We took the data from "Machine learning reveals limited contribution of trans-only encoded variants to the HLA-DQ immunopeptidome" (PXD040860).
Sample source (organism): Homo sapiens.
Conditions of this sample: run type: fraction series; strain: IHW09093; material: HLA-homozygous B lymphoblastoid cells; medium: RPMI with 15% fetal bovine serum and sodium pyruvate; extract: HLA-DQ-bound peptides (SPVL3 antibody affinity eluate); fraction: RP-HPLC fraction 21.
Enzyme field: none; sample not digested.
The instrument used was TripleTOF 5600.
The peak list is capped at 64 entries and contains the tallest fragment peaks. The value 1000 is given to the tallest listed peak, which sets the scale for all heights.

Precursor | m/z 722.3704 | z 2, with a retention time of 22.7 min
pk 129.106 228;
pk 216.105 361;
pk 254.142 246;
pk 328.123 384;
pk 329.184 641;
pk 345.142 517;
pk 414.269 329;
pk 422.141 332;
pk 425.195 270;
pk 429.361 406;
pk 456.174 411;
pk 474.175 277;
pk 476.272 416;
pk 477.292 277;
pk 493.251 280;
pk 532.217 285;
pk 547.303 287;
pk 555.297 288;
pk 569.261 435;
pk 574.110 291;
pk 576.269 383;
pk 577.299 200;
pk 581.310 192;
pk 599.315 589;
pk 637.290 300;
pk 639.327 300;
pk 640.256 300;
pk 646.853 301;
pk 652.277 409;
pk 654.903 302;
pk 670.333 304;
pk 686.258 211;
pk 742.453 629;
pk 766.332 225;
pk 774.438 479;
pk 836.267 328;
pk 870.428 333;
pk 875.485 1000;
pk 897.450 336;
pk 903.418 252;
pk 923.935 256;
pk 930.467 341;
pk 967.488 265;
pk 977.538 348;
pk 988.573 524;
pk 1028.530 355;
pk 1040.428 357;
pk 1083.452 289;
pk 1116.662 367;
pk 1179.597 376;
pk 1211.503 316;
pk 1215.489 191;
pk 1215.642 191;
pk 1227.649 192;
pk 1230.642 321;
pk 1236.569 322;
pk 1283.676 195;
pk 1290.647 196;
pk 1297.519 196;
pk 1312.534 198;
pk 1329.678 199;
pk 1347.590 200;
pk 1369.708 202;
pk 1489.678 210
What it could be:
1. DPDQITNIAKTID (prob. 0.99)
Modified residues: none | Elemental formula: C61H102N16O24 | Calculated mass: 1442.7253 Da | Bond coverage: 7 of 12 | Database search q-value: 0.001 | Protein: N-acetylglucosamine-6-sulfatase (GNS, P15586) | Protein positions: 484-496 | Taxon: Homo sapiens | Residues whose order the peaks leave open: D1-D3, N7-I8, K10-T11, I12-D13
Fragment matches:
pk 129.106 228 none;
pk 216.105 361 none;
pk 254.142 246 none;
pk 328.123 384 b3;
pk 329.184 641 int. ITN;
pk 345.142 517 none;
pk 414.269 329 int. IAKT;
pk 422.141 332 none;
pk 425.195 270 none;
pk 429.361 406 none;
pk 456.174 411 b4;
pk 474.175 277 none;
pk 476.272 416 y4;
pk 477.292 277 none;
pk 493.251 280 none;
pk 532.217 285 none;
pk 547.303 287 y5;
pk 555.297 288 none;
pk 569.261 435 b5;
pk 574.110 291 none;
pk 576.269 383 none;
pk 577.299 200 none;
pk 581.310 192 none;
pk 599.315 589 b11²⁺;
pk 637.290 300 none;
pk 639.327 300 none;
pk 640.256 300 none;
pk 646.853 301 b12-H2O²⁺;
pk 652.277 409 none;
pk 654.903 302 none;
pk 670.333 304 none;
pk 686.258 211 none;
pk 742.453 629 none;
pk 766.332 225 b7-H2O;
pk 774.438 479 y7;
pk 836.267 328 none;
pk 870.428 333 none;
pk 875.485 1000 y8;
pk 897.450 336 b8;
pk 903.418 252 none;
pk 923.935 256 none;
pk 930.467 341 none;
pk 967.488 265 none;
pk 977.538 348 none;
pk 988.573 524 y9;
pk 1028.530 355 none;
pk 1040.428 357 none;
pk 1083.452 289 none;
pk 1116.662 367 none;
pk 1179.597 376 b11-H2O;
pk 1211.503 316 none;
pk 1215.489 191 none;
pk 1215.642 191 none;
pk 1227.649 192 none;
pk 1230.642 321 none;
pk 1236.569 322 none;
pk 1283.676 195 none;
pk 1290.647 196 none;
pk 1297.519 196 none;
pk 1312.534 198 none;
pk 1329.678 199 none;
pk 1347.590 200 none;
pk 1369.708 202 none;
pk 1489.678 210 none